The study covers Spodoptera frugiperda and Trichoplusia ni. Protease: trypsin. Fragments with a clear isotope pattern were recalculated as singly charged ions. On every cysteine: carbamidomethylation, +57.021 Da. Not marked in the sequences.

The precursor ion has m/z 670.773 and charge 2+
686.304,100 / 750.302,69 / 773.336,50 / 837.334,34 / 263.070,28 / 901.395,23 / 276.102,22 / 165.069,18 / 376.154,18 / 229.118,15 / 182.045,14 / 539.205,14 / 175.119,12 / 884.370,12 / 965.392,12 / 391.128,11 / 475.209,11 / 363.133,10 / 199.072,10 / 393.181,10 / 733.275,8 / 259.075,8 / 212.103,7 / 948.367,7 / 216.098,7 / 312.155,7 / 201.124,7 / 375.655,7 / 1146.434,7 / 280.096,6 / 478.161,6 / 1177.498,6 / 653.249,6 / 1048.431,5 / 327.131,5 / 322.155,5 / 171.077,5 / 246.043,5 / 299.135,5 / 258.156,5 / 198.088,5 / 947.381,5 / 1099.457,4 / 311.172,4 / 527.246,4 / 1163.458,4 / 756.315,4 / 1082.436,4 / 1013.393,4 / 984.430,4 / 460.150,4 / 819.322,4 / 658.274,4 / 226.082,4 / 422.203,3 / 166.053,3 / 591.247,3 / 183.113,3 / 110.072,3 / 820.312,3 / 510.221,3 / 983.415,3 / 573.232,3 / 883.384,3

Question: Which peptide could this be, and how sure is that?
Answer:
1. IDM[Oxidation]QSPNGCM[Oxidation]R (near certain)

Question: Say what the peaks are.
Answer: 686.304 -> y6-CH4SO; 750.302 -> y6; 773.336 -> y7-CH4SO; 837.334 -> y7; 901.395 -> y8-CH4SO; 376.154 -> b3; 229.118 -> b2; 539.205 -> y4; 175.119 -> y1; 965.392 -> y8; 391.128 -> int DM[Oxidation]Q; 475.209 -> y4-CH4SO; 363.133 -> int M[Oxidation]QS; 733.275 -> y6-NH3; 948.367 -> y8-NH3; 312.155 -> b3-CH4SO; 201.124 -> a2; 375.655 -> y6 2+; 478.161 -> int DM[Oxidation]QS; 653.249 -> y5; 1048.431 -> y9-CH4SO; 327.131 -> y5 2+; 322.155 -> y2; 299.135 -> int SPN; 258.156 -> y2-CH4SO; 947.381 -> y8-H2O; 527.246 -> b5-CH4SO; 1163.458 -> y10-CH4SO; 819.322 -> y7-H2O; 591.247 -> b5; 820.312 -> y7-NH3; 573.232 -> b5-H2O

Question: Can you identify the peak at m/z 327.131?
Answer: m/z 327.131 represents y5 2+, namely the last 5 residues (NGCMR), charge 2+.

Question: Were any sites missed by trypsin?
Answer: No.

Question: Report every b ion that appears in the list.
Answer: b2, b3 and b5.